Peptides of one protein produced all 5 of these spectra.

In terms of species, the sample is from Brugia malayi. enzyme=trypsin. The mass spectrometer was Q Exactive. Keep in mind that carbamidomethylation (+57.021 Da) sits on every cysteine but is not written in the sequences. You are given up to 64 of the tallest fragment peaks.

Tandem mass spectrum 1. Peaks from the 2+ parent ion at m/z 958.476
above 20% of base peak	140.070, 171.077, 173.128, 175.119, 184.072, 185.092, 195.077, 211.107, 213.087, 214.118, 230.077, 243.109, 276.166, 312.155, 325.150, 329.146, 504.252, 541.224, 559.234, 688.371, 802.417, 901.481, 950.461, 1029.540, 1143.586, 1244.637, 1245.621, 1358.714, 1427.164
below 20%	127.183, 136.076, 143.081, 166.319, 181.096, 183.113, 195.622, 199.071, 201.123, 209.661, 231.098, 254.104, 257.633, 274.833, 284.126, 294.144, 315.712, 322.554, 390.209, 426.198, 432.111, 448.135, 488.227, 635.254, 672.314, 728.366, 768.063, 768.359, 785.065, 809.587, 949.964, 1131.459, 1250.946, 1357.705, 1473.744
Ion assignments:
| m/z | ion |
|---|---|
| 175.119 | y1 +R |
| 276.166 | y2 +T |
| 390.209 | y3 +N |
| 504.252 | y4 +N |
| 688.371 | y6 +AI |
| 802.417 | y7 +N |
| 901.481 | y8 +V |
| 1029.540 | y9 +Q |
| 1143.586 | y10 +N |
| 1244.637 | y11 +T |
| 1357.705 | y12 +L |
| 231.098 | b2 +ET |
| 559.234 | b5 +VND |
| 672.314 | b6 +L |
| 728.366 | y13-NH3(2+) |
| 213.087 | b2-H2O |
| 312.155 | b3-H2O |
| 426.198 | b4-H2O |
| 541.224 | b5-H2O |
| 949.964 | precursor-NH3(2+) |
| 173.128 | TV-CO internal |
| 183.113 | TV-H2O internal |
| 201.123 | TV internal |
| 214.118 | VN internal |
| 230.077 | ND internal |
| 243.109 | NQ internal |
| 329.146 | VND internal |
| 1358.714 | y12 13C |
Likeliest peptide: ETVNDLTNQVNAINNTR
Probability: 0.99
Next best: n/a

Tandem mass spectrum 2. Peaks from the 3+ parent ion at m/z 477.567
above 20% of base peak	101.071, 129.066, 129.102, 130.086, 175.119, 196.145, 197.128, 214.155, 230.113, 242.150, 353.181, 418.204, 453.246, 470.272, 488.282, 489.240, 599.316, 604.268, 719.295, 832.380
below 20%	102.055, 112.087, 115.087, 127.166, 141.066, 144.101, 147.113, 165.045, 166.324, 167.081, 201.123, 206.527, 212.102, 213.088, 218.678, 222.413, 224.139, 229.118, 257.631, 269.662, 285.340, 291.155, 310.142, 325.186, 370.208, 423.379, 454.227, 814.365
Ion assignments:
| m/z | ion |
|---|---|
| 175.119 | y1 +R |
| 418.204 | y3 +NE |
| 489.240 | y4 +A |
| 604.268 | y5 +D |
| 719.295 | y6 +D |
| 832.380 | y7 +L |
| 242.150 | b2 +QL |
| 370.208 | b3 +Q |
| 599.316 | b5 +TQ |
| 814.365 | y7-H2O |
| 224.139 | b2-H2O |
| 353.181 | b3-NH3 |
| 453.246 | b4-H2O |
| 454.227 | b4-NH3 |
| 101.071 | a1 |
| 214.155 | a2 |
| 201.123 | LD-CO internal |
| 212.102 | QT-H2O internal |
| 229.118 | LD internal |
| 230.113 | QT internal |
| 102.055 | E immonium |
| 112.087 | R-NH3 immonium |
Likeliest peptide: QLQTQLDDANER
Probability: 0.99
Next best: n/a

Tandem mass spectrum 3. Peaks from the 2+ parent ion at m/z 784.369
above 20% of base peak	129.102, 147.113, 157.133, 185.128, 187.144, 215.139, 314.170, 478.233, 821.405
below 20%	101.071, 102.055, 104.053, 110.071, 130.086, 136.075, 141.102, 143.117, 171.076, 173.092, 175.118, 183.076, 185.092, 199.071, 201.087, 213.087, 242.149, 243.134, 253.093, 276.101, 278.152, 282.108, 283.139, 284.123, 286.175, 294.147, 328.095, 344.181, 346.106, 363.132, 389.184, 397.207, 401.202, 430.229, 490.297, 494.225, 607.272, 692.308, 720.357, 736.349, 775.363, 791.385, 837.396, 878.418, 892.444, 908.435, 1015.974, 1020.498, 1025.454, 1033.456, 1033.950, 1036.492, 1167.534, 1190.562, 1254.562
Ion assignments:
| m/z | ion |
|---|---|
| 147.113 | y1 +K |
| 278.152 | y2 +M |
| 478.233 | y4 +AE |
| 607.272 | y5 +E |
| 720.357 | y6 +L |
| 821.405 | y7 +T |
| 892.444 | y8 +A |
| 1020.498 | y9 +Q |
| 1167.534 | y10 +M[Oxidation] |
| 1254.562 | y11 +S |
| 692.308 | y12(2+) +E |
| 185.128 | b2 +AL |
| 314.170 | b3 +E |
| 401.202 | b4 +S |
| 129.102 | y1-H2O |
| 130.086 | y1-NH3 |
| 389.184 | y3-H2O |
| 1190.562 | y11-CH4SO |
| 157.133 | a2 |
| 286.175 | a3 |
| 775.363 | precursor-H2O(2+) |
| 173.092 | AT internal |
| 183.076 | EA-H2O internal |
| 187.144 | TL-CO internal |
| 201.087 | EA internal |
| 215.139 | TL internal |
| 243.134 | LE internal |
| 276.101 | M[Oxidation]Q internal |
| 344.181 | TLE internal |
| 363.132 | SM[Oxidation]Q internal |
| 101.071 | Q immonium |
| 102.055 | E immonium |
| 104.053 | M immonium |
Likeliest peptide: ALESM[Oxidation]QATLEAEMK
Probability: 0.99
Next best: n/a

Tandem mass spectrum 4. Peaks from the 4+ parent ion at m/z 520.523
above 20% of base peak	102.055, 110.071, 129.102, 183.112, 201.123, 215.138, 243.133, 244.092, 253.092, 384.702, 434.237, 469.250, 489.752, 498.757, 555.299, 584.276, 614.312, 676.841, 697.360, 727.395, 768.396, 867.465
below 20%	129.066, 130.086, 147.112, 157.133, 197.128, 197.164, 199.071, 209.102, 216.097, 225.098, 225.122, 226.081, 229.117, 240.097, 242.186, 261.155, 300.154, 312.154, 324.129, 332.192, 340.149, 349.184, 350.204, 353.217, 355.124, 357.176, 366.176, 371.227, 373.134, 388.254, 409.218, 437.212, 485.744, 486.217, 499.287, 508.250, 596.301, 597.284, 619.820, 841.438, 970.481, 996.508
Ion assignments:
| m/z | ion |
|---|---|
| 147.112 | y1 +K |
| 261.155 | y2 +N |
| 332.192 | y3 +A |
| 469.250 | y4 +H |
| 584.276 | y5 +D |
| 697.360 | y6 +L |
| 349.184 | y6(2+) |
| 768.396 | y7 +A |
| 384.702 | y7(2+) |
| 867.465 | y8 +V |
| 434.237 | y8(2+) |
| 996.508 | y9 +E |
| 498.757 | y9(2+) |
| 555.299 | y10(2+) +L |
| 619.820 | y11(2+) +E |
| 676.841 | y12(2+) +N |
| 242.186 | b2 +KL |
| 371.227 | b3 +E |
| 499.287 | b4 +Q |
| 614.312 | b5 +D |
| 727.395 | b6 +I |
| 841.438 | b7 +N |
| 970.481 | b8 +E |
| 485.744 | b8(2+) |
| 129.102 | y1-H2O |
| 130.086 | y1-NH3 |
| 489.752 | y9-H2O(2+) |
| 353.217 | b3-H2O |
| 596.301 | b5-H2O |
| 597.284 | b5-NH3 |
| 201.123 | DI-CO internal |
| 209.102 | HA internal |
| 215.138 | LE-CO internal |
| 216.097 | QD-CO internal |
| 225.098 | DH-CO internal |
| 225.122 | LE-H2O internal |
| 229.117 | DI internal |
| 243.133 | LE internal |
| 244.092 | QD internal |
| 253.092 | DH internal |
| 300.154 | EVA internal |
| 324.129 | DHA internal |
| 355.124 | EQD-H2O internal |
| 357.176 | QDI internal |
| 366.176 | LDH internal |
| 373.134 | EQD internal |
| 437.212 | ALDH internal |
| 486.217 | LEQD internal |
| 102.055 | E immonium |
| 110.071 | H immonium |
Likeliest peptide: KLEQDINELEVALDHANK
Probability: 0.99
Next best: n/a

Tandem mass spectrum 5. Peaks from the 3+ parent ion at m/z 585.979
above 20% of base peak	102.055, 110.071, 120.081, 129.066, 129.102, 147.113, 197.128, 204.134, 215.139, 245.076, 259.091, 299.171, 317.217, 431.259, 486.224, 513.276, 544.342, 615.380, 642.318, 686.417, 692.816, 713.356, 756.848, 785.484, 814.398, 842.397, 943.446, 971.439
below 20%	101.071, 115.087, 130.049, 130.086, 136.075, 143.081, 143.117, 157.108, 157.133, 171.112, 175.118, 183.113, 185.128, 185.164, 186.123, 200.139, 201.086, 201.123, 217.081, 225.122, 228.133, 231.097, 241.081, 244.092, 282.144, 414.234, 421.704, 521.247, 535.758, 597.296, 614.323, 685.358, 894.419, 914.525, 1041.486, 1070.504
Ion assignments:
| m/z | ion |
|---|---|
| 147.113 | y1 +K |
| 204.134 | y2 +G |
| 317.217 | y3 +L |
| 431.259 | y4 +N |
| 544.342 | y5 +I |
| 615.380 | y6 +A |
| 686.417 | y7 +A |
| 785.484 | y8 +V |
| 914.525 | y9 +E |
| 513.276 | b4 |
| 642.318 | b5 +E |
| 713.356 | b6 +A |
| 842.397 | b7 +E |
| 421.704 | b7(2+) |
| 971.439 | b8 +E |
| 486.224 | b8(2+) |
| 1070.504 | b9 +V |
| 535.758 | b9(2+) |
| 129.102 | y1-H2O |
| 130.086 | y1-NH3 |
| 186.123 | y2-H2O |
| 414.234 | y4-NH3 |
| 614.323 | a5 |
| 685.358 | a6 |
| 814.398 | a7 |
| 943.446 | a8 |
| 115.087 | AA-CO internal |
| 143.081 | AA internal |
| 143.117 | VA-CO internal |
| 157.133 | AI-CO internal |
| 171.112 | VA internal |
| 185.128 | AI internal |
| 200.139 | QV-CO internal |
| 201.086 | EA internal |
| 228.133 | QV internal |
| 231.097 | EE-CO internal |
| 241.081 | EE-H2O internal |
| 259.091 | EE internal |
| 299.171 | AIN internal |
| 101.071 | Q immonium |
| 102.055 | E immonium |
Likeliest peptide: RQVEEAEEVAAINLGK
Probability: 0.99
Next best: n/a

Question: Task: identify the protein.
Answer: BMA-MYO-3 (Bma-myo-3, A0A1P6BIP7).